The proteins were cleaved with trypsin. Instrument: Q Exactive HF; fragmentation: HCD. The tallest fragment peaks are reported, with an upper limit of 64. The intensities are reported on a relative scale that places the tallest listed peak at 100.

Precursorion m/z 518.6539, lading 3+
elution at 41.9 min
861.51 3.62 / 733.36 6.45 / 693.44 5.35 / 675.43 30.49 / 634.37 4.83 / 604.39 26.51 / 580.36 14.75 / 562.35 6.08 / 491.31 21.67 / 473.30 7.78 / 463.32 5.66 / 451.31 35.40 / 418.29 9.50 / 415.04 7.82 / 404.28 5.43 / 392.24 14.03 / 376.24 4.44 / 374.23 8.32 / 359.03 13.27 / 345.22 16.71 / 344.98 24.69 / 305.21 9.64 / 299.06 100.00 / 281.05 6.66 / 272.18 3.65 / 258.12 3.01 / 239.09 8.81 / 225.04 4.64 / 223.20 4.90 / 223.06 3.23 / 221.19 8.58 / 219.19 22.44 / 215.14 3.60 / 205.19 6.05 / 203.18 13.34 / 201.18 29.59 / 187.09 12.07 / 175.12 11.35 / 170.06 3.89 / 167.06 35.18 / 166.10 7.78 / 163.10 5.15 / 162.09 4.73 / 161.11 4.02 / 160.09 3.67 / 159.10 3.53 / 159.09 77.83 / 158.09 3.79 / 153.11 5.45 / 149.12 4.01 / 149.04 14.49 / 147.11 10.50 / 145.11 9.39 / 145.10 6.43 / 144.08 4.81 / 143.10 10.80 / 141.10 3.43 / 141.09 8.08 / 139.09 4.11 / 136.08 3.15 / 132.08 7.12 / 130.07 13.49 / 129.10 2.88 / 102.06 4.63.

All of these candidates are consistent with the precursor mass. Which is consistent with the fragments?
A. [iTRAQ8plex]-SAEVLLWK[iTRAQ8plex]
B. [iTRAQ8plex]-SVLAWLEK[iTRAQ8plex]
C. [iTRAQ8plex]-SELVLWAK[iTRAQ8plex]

B, namely [iTRAQ8plex]-SVLAWLEK[iTRAQ8plex]. Matched b and y ion counts: 2 for A, 8 for B and 3 for C.

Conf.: 99%
Peak assignments: y1 (451.31) | y2 (580.36) | y3 (693.44) | b1 (392.24) | b2 (491.31) | b3 (604.39) | b4 (675.43) | b5 (861.51) | y2-H2O (562.35) | b2-H2O (473.30) | a2 (463.32) | E immonium (102.06) | W immonium (159.09) | intact tag (305.21)